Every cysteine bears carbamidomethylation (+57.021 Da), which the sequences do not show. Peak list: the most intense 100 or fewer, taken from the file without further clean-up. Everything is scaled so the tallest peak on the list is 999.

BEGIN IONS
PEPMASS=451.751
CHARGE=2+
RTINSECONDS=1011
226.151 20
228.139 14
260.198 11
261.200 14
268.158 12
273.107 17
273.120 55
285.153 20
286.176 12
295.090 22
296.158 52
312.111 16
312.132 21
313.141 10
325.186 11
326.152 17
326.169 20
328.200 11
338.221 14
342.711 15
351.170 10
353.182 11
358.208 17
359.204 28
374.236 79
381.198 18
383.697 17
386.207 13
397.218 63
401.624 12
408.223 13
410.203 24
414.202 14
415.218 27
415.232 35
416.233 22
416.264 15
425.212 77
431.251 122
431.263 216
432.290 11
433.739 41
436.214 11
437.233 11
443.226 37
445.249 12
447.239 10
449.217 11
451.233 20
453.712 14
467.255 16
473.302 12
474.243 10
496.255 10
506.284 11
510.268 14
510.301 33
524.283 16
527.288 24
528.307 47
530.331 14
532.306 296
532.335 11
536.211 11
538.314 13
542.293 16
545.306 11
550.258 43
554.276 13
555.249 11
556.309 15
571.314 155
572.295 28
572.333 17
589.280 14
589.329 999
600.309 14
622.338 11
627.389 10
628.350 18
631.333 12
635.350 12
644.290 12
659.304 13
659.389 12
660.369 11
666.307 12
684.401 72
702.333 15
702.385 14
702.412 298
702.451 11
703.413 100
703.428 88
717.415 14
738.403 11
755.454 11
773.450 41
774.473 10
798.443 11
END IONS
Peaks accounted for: 260.198 [y2]; 273.120 [internal GTGG]; 286.176 [a3]; 296.158 [b3-H2O]; 342.711 [y8-H2O++]; 353.182 [b4-H2O]; 374.236 [y4]; 431.263 [y5]; 532.306 [y6]; 571.314 [y7-H2O]; 572.295 [y7-NH3]; 589.329 [y7]; 684.401 [y8-H2O]; 702.412 [y8]; 703.413 [y8 iso1]; 755.454 [y9-H2O]; 773.450 [y9]
Peptide call: EALGTGGGIK
Match confidence: almost certain
Lower-ranked matches: none
Bonds covered: 7 of 9 | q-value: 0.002 | Organism: Caulobacter vibrioides | Specificity: one end was not made by the enzyme

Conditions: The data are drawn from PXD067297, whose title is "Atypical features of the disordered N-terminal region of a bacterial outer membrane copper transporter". Biological source: Caulobacter vibrioides NA1000. Recorded for this sample: strain: NA1000; medium: PYE. Proteins were digested with trypsin. The instrument in this experiment was timsTOF Pro.